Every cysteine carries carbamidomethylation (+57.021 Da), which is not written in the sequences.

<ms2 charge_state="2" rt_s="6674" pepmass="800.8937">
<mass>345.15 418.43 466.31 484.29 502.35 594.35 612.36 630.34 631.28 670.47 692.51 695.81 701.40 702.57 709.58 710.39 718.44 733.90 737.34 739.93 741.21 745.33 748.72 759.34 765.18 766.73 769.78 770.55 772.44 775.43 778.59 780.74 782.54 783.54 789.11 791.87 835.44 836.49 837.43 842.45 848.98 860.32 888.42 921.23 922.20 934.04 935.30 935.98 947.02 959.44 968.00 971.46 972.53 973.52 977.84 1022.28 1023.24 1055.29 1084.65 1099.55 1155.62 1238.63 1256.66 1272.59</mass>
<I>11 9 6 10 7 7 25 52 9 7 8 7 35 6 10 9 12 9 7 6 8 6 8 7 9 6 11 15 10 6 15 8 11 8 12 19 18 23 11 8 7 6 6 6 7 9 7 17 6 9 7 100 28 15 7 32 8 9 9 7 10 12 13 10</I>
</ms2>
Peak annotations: {"345.15": "y2 +YY", "745.33": "y6", "971.46": "y8 +PE", "1099.55": "y9 +Q", "502.35": "b5", "1084.65": "b10", "1155.62": "b11 +A", "1256.66": "b12 +T", "484.29": "b5-H2O", "1238.63": "b12-H2O", "612.36": "b6-H2O or y5-H2O", "630.34": "y5 or b6", "791.87": "precursor-H2O²⁺", "972.53": "y8+i"}
First choice: TISSLQPEDIATYY, very high, 99%
Modifications: none | Formula: C72H109N15O26 | Mass error: +3.8 ppm | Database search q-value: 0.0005 | Protein match: Immunoglobulin kappa variable 1-33 (IGKV1-33, P01594) | Location: 96-109 | Protein's organism: Homo sapiens | Measured neutral mass: 1599.773 Da | Stretches of unproven order: T1-L5, P7-E8, D9-I10

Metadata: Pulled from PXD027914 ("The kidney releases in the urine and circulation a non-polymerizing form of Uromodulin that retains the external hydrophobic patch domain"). Sample species: Homo sapiens. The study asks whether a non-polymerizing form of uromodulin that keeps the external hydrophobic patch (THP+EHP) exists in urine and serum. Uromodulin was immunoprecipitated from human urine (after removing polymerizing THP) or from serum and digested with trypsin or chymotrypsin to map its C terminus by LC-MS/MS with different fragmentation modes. Experimental condition: method: Orbitrap Fusion Lumos, chymotrypsin digest, CID. Enzyme used for proteolysis: chymotrypsin. Fragmented using CID. The fragment scans are low resolution (about ±0.5 m/z).